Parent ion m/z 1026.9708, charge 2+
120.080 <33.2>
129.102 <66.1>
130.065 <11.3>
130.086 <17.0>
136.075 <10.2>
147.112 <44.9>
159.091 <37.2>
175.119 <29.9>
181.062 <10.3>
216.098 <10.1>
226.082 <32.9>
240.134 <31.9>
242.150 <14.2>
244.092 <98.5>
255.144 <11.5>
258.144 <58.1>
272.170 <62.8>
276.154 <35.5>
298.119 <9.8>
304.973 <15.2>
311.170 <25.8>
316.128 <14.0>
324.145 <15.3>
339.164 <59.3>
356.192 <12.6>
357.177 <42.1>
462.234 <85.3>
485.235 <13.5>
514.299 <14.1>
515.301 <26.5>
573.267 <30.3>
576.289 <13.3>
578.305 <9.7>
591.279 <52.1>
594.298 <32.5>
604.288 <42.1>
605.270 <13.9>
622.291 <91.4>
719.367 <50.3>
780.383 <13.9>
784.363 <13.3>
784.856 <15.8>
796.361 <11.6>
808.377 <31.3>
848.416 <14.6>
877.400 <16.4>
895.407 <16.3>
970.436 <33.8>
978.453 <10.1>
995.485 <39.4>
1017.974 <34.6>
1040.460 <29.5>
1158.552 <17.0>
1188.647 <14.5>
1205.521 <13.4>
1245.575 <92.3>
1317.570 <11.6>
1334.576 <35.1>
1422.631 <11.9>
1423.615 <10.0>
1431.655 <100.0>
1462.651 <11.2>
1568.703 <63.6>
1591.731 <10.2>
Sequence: ENLQHWSYFEKEWEK
Confidence in the match: 0.99
PTMs: none
Theoretical neutral mass: 2051.9377 Da
Share of listed intensity explained: 82%
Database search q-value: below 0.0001
Source protein: ADP-ribosylhydrolase ARH1 (Adprh, P54923)
Location: 220-234
Protein's organism: Mus musculus
Precursor neutral mass: 2051.927 Da
Order taken from the database: E1-N2
Peak annotations:
120.080 <33.2> = immonium F
129.102 <66.1> = y1-H2O
130.065 <11.3> = none
130.086 <17.0> = y1-NH3
136.075 <10.2> = immonium Y
147.112 <44.9> = y1
159.091 <37.2> = immonium W
175.119 <29.9> = none
181.062 <10.3> = none
216.098 <10.1> = a2
226.082 <32.9> = b2-H2O
240.134 <31.9> = none
242.150 <14.2> = int(LQ)
244.092 <98.5> = b2
255.144 <11.5> = none
258.144 <58.1> = y2-H2O
272.170 <62.8> = none
276.154 <35.5> = y2
298.119 <9.8> = int(EW-H2O)
304.973 <15.2> = none
311.170 <25.8> = none
316.128 <14.0> = int(EW)
324.145 <15.3> = int(HW)
339.164 <59.3> = b3-H2O
356.192 <12.6> = int(NLQ)
357.177 <42.1> = b3
462.234 <85.3> = y3
485.235 <13.5> = b4
514.299 <14.1> = none
515.301 <26.5> = none
573.267 <30.3> = y4-H2O
576.289 <13.3> = none
578.305 <9.7> = none
591.279 <52.1> = y4
594.298 <32.5> = a5
604.288 <42.1> = b5-H2O
605.270 <13.9> = b5-NH3
622.291 <91.4> = b5
719.367 <50.3> = y5
780.383 <13.9> = none
784.363 <13.3> = none
784.856 <15.8> = y11^2+
796.361 <11.6> = b12^2+
808.377 <31.3> = b6
848.416 <14.6> = y6
877.400 <16.4> = b7-H2O
895.407 <16.3> = b7
970.436 <33.8> = none
978.453 <10.1> = y7-NH3
995.485 <39.4> = y7
1017.974 <34.6> = parent-H2O^2+
1040.460 <29.5> = b8-H2O
1158.552 <17.0> = y8
1188.647 <14.5> = none
1205.521 <13.4> = b9
1245.575 <92.3> = y9
1317.570 <11.6> = b10-NH3
1334.576 <35.1> = b10
1422.631 <11.9> = none
1423.615 <10.0> = none
1431.655 <100.0> = y10
1462.651 <11.2> = b11
1568.703 <63.6> = y11
1591.731 <10.2> = b12

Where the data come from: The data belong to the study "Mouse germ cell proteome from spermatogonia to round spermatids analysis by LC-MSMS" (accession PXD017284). Sample source (organism): Mus musculus. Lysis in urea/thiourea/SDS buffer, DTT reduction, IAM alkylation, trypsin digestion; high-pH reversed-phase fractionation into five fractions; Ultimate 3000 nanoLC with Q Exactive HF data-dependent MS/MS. Experimental condition: material: male germ cells; fraction: fraction 1. Digestion was done with trypsin. The measurements used Q Exactive HF as the mass spectrometer and HCD for fragmentation.